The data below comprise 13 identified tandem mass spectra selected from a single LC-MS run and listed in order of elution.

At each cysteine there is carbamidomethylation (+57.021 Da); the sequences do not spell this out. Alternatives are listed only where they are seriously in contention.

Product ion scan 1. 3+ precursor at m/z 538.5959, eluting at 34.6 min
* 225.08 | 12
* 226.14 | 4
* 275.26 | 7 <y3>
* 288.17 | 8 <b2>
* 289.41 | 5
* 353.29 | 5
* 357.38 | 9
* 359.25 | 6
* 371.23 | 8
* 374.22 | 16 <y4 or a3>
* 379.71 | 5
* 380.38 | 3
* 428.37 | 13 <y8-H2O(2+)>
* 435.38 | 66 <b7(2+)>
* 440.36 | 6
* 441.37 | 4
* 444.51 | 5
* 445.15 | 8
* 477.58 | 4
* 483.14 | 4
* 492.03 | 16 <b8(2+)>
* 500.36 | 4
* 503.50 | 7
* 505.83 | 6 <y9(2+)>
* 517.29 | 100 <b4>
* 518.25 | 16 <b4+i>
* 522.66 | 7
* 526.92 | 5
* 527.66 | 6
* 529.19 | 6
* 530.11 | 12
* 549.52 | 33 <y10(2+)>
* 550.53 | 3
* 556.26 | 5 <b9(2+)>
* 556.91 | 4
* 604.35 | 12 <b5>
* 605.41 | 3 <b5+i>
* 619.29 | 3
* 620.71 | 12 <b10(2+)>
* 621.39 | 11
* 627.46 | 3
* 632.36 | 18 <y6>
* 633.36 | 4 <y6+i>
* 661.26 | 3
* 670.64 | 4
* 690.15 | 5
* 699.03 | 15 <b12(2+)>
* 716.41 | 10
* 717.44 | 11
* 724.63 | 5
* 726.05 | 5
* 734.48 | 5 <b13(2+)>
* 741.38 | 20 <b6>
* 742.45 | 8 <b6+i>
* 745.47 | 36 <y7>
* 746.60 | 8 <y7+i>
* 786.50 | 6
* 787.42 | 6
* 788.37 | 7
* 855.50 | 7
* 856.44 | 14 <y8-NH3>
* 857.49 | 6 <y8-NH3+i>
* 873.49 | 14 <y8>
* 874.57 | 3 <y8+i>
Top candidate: RMNDSHQIEEVGAK
ID confidence: confident
Mods: none; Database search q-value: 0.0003; Protein: Ketol-acid reductoisomerase (NADP(+)) (ilvC, A0A444IJ09); Position in protein: 307-320

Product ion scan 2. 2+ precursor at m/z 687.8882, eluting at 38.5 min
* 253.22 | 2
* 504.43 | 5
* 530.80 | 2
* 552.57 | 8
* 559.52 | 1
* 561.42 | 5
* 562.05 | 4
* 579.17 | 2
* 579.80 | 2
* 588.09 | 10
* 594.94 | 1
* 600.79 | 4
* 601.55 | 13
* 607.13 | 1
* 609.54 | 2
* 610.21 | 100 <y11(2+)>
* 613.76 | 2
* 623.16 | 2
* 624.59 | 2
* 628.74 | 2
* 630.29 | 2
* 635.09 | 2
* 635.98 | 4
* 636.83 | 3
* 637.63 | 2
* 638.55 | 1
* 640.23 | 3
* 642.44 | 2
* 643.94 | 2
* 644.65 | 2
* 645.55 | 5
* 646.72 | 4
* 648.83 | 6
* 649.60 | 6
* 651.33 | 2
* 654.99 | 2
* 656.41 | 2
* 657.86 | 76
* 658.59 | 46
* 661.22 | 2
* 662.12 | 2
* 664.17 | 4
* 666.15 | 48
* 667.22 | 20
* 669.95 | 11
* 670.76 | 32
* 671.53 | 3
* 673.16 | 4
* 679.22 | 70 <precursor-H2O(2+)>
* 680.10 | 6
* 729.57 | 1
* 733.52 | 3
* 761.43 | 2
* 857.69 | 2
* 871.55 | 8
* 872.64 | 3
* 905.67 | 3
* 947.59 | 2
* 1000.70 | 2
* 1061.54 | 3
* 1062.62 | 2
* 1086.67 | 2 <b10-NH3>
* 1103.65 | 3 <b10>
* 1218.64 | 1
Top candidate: RLTVTGSTMRPR
ID confidence: probable
Mods: none; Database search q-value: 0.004

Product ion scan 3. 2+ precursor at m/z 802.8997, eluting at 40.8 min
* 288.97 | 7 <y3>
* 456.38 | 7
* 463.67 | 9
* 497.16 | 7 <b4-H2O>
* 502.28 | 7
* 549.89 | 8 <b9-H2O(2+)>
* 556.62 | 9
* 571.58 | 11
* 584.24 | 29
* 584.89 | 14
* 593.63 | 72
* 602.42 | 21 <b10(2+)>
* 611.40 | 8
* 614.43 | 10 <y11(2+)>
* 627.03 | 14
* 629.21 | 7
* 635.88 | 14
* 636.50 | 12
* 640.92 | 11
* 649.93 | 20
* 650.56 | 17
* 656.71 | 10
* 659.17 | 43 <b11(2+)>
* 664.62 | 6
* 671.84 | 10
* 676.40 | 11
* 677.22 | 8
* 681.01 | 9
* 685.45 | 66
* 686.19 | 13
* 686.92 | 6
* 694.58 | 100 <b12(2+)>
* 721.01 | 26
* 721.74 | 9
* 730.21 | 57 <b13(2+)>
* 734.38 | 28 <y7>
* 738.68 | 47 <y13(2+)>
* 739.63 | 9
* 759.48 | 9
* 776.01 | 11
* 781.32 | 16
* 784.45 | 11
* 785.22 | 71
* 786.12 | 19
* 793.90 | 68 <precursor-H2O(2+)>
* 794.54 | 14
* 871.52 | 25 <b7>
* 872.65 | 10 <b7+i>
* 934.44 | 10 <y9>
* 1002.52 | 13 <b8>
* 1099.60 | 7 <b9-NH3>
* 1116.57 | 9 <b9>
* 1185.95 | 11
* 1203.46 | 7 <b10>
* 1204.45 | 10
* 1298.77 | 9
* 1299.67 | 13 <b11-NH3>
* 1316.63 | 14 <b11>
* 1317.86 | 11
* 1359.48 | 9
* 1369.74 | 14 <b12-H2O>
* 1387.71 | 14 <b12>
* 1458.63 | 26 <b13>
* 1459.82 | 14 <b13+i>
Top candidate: EFTHRAEMNSLAAK
ID confidence: confident
Mods: none; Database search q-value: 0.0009

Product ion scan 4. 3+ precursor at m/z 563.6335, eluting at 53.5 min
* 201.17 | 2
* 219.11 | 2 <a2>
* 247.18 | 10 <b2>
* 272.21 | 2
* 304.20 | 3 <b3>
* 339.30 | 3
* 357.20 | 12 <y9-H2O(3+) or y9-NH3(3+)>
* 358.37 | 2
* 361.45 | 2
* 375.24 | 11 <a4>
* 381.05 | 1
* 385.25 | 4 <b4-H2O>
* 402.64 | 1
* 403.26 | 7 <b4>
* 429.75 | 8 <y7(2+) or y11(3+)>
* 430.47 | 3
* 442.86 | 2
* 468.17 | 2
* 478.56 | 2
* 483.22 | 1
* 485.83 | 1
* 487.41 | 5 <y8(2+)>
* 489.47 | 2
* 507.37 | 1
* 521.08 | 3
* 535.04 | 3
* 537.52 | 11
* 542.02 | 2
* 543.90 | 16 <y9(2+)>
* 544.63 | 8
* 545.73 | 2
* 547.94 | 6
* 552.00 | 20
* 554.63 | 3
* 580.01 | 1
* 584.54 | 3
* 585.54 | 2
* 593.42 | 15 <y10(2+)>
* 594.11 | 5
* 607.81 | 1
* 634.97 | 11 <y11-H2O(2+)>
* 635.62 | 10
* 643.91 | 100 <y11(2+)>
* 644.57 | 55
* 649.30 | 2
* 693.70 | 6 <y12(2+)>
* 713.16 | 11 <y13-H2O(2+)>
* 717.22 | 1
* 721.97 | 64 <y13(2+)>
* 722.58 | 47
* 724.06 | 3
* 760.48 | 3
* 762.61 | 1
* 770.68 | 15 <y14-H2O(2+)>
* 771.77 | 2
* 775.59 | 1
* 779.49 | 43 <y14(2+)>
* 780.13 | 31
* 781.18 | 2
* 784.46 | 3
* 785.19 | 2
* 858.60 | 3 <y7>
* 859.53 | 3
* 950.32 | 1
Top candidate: MDGVTVIDHPLVQHK
ID confidence: confident
Mods: none; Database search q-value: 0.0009; Protein: Uracil phosphoribosyltransferase (upp, B5ZXI2); Position in protein: 1-15

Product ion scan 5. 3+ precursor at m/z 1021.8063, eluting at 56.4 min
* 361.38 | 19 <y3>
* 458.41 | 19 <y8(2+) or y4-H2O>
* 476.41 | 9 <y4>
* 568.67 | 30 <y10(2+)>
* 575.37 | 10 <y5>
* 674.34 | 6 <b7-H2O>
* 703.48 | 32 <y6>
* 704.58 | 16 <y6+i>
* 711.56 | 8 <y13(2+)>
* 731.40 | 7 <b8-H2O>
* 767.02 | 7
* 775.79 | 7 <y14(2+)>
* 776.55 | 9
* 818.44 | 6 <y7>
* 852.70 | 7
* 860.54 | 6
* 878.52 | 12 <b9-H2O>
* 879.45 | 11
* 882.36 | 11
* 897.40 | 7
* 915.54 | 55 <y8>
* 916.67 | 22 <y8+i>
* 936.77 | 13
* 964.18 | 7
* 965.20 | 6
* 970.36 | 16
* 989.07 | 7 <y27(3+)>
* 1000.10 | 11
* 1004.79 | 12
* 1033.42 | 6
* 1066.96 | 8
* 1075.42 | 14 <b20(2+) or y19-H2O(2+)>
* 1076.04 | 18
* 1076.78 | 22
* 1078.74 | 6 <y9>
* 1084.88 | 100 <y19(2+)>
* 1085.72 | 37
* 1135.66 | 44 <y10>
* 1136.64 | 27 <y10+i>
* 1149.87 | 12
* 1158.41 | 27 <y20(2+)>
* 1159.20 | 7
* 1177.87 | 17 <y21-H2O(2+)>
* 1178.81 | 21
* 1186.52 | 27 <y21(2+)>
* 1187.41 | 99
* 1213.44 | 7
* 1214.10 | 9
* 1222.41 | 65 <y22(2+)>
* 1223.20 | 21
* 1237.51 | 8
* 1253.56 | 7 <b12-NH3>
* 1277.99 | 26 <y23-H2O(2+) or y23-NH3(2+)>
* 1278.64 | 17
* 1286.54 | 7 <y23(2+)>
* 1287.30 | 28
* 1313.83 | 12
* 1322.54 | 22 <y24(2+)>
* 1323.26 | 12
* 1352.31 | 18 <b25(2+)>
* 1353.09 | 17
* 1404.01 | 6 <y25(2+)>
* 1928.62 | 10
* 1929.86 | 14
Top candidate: VGTYAEAGFPNYKDENGDGYPDKVDVSR
ID confidence: confident
Mods: none; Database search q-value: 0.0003

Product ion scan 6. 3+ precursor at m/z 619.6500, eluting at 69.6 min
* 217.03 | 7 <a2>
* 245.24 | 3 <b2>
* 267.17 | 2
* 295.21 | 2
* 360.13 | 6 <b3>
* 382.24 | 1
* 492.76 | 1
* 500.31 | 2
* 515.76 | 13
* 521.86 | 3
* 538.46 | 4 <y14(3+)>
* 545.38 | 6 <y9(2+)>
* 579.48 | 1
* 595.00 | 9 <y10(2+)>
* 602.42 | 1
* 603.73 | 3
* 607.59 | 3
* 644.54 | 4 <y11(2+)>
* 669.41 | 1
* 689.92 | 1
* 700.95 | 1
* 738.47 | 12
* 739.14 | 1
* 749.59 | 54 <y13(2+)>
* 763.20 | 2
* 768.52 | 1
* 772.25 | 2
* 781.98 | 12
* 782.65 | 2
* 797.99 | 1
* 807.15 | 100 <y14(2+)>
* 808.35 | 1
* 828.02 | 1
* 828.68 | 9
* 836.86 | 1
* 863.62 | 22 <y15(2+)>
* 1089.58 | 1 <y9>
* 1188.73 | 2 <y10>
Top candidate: MLDPLVVGEEHYEVAR
ID confidence: probable
Mods: none; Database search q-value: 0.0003; Protein: ATP synthase subunit beta (atpD, A0A2Z4YIF1); Position in protein: 359-374

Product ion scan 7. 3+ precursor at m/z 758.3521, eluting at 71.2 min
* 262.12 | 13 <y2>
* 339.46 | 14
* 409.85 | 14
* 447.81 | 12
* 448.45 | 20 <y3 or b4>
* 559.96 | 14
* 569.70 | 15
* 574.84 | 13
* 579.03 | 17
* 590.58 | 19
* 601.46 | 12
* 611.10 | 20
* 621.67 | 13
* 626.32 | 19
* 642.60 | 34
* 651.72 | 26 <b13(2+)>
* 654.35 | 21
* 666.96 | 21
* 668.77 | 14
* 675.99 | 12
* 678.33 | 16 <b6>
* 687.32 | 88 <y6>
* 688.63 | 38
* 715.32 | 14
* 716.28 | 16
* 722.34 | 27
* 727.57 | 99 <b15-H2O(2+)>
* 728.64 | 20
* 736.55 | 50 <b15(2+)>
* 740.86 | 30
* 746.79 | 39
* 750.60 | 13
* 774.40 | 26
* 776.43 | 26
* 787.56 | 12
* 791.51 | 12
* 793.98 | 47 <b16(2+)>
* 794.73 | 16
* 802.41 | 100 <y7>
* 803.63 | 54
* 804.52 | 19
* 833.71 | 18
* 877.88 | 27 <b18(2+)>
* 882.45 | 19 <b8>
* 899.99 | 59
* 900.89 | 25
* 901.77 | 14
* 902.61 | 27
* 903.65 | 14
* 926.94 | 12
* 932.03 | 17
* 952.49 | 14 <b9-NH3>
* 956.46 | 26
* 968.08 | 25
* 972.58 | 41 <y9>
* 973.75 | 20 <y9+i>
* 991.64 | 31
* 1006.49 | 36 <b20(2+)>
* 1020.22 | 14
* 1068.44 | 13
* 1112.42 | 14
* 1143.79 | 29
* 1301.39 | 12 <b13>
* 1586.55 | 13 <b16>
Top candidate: DKFGETFGSGSGMAVDPAAWSR
ID confidence: probable
Mods: none; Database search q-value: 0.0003

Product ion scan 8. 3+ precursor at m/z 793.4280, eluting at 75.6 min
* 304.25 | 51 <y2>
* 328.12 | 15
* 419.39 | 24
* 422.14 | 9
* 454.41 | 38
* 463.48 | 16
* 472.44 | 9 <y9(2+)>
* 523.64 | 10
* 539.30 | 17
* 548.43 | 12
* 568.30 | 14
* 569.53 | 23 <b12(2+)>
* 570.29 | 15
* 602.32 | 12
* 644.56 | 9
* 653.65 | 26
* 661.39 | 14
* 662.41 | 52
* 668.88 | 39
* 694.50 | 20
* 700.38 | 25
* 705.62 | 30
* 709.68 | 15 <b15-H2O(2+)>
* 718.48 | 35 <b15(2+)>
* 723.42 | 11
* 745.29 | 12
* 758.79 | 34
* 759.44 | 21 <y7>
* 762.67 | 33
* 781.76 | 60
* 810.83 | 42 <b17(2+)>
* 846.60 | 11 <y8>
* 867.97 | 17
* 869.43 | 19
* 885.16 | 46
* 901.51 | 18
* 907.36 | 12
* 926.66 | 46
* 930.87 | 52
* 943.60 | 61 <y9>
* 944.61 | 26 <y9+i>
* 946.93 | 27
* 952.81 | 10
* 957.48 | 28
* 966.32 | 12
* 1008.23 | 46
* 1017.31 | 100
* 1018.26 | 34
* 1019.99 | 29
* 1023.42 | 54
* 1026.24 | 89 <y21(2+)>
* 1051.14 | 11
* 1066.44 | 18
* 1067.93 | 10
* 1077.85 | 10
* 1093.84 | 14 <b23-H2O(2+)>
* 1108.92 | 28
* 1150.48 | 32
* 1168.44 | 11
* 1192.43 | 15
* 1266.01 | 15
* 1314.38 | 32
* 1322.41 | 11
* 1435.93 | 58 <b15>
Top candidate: TLLPDGGEAAVLQGLPSSTPAVER
ID confidence: probable
Mods: none; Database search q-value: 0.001

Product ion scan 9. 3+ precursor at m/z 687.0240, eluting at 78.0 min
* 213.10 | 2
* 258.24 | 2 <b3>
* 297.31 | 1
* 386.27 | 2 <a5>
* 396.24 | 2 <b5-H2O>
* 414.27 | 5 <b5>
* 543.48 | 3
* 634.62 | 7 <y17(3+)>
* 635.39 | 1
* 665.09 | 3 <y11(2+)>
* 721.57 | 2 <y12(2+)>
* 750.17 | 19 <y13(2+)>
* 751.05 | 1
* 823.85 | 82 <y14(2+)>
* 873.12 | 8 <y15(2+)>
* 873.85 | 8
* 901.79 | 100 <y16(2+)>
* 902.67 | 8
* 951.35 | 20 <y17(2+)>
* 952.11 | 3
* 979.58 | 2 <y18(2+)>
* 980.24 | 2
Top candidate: TGVGVFGLSFYENNADKLK
ID confidence: probable
Mods: none; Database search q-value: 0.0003

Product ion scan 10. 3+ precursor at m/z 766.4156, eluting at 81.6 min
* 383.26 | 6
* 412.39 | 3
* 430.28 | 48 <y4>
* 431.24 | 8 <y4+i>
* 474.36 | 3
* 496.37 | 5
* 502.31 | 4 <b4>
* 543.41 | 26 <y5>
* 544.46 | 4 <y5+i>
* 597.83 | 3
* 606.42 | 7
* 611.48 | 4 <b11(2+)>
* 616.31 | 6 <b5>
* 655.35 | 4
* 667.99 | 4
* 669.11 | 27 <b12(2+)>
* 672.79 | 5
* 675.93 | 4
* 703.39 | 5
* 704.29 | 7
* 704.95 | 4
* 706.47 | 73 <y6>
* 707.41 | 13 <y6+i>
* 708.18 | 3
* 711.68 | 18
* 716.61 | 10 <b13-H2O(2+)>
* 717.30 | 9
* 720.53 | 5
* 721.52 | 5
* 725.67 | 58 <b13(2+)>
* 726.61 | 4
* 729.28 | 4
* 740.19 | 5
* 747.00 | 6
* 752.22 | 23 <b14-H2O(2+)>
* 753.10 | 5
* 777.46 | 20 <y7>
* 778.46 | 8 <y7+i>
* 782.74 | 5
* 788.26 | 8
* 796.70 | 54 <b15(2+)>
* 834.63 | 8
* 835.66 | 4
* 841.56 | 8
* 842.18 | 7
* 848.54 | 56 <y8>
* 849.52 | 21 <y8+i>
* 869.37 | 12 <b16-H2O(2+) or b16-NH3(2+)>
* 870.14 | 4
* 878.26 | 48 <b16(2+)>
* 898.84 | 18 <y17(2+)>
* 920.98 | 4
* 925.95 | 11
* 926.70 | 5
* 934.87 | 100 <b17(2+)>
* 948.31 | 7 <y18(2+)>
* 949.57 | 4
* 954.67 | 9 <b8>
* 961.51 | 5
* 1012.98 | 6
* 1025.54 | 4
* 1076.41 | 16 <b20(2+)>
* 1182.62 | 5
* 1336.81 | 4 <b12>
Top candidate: WSEVNPKLPAVDIAAYIPGEK
ID confidence: confident
Mods: none; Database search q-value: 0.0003

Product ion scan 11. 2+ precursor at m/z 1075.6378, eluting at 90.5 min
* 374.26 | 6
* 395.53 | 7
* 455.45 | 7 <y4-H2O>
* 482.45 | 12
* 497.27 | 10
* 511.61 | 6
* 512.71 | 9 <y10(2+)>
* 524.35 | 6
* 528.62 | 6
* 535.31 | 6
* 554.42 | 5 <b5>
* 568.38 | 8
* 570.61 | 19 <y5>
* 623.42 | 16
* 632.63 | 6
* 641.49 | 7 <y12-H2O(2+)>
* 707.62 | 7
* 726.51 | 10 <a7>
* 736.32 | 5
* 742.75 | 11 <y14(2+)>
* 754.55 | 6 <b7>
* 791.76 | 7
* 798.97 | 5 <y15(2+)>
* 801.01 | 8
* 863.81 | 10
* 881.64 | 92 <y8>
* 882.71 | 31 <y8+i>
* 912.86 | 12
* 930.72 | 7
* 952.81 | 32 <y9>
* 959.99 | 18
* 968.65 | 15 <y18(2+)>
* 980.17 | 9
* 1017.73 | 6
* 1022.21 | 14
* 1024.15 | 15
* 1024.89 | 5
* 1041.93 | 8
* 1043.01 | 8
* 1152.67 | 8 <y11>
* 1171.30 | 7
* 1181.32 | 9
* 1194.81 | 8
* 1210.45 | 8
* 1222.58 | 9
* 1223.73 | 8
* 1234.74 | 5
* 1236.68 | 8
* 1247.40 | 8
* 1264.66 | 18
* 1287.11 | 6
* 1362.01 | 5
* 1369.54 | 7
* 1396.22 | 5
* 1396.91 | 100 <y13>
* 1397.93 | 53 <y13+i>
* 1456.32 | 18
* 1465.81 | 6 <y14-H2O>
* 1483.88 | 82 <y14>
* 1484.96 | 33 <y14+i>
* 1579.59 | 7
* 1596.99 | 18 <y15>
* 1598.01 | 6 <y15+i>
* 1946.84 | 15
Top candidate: VDLLLISPFEAAPLTPAVKR
ID confidence: probable
Mods: none; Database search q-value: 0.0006

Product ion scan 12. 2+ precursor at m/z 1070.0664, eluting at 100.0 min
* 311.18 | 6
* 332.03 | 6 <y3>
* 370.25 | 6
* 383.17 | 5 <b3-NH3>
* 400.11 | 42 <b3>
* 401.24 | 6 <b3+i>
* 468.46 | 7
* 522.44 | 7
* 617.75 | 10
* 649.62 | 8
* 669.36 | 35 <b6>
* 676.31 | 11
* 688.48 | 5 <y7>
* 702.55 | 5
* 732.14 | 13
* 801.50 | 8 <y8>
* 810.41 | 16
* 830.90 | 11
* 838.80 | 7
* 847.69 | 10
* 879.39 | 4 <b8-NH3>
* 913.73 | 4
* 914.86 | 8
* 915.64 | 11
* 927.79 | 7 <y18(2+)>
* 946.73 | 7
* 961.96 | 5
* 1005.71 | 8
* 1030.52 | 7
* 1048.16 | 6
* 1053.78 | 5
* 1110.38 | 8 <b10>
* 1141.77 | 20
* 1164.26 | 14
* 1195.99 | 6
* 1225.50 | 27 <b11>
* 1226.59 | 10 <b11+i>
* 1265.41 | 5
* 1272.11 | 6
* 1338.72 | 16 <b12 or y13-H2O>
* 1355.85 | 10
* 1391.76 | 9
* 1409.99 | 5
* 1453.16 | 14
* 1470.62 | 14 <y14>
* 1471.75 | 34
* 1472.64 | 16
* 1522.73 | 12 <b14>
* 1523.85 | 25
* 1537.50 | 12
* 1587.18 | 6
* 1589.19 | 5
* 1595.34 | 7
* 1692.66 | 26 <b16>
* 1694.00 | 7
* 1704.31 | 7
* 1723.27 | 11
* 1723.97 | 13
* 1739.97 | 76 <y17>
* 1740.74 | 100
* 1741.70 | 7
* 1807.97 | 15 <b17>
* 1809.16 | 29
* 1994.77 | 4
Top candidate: RQDPGDNLLTDLLAAVDQGK
ID confidence: probable
Mods: none; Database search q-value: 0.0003

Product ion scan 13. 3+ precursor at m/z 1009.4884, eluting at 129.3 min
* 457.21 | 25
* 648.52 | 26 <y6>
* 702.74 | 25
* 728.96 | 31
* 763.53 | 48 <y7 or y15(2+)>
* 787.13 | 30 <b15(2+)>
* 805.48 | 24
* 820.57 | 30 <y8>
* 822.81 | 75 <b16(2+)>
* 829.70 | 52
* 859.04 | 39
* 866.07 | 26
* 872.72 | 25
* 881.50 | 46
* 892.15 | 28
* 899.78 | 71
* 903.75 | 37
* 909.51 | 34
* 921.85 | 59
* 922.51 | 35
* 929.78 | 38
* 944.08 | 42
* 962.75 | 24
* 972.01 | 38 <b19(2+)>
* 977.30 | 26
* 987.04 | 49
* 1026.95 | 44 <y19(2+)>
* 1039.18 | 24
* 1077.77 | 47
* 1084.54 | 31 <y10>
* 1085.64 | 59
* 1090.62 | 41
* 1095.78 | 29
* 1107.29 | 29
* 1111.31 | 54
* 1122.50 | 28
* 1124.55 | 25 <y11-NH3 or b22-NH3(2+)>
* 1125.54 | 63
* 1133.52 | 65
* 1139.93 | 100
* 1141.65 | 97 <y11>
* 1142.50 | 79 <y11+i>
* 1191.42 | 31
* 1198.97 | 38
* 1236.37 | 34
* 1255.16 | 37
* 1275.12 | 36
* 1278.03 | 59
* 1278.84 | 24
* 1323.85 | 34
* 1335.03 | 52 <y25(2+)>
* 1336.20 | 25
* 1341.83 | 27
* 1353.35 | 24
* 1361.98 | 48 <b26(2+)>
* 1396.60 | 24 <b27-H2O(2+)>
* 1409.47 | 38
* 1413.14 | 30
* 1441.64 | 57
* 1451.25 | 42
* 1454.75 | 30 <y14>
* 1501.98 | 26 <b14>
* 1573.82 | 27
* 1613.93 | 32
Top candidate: AVGMDASLTERKELAAELGYTGDNNDSAK
ID confidence: probable
Mods: none; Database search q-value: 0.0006; Protein: DUF3597 domain-containing protein (ELH90_12000, A0A6P0DMI3); Position in protein: 95-123

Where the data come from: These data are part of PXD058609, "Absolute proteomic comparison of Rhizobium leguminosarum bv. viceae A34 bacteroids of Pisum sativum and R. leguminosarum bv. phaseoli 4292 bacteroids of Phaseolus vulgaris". Bacteroids purified from nodules, proteins acetone-precipitated, reduced, alkylated, digested with trypsin/Lys-C, spiked with Hi3 Phos B standard; nanoACQUITY UPLC 100 min gradient, LTQ-Orbitrap. Experimental condition: material: root nodule bacteroids. For digestion, trypsin was used. The mass spectrometer used was LTQ Orbitrap, with CID as the fragmentation method. Fragments were measured at unit resolution, so match them within 0.5 m/z.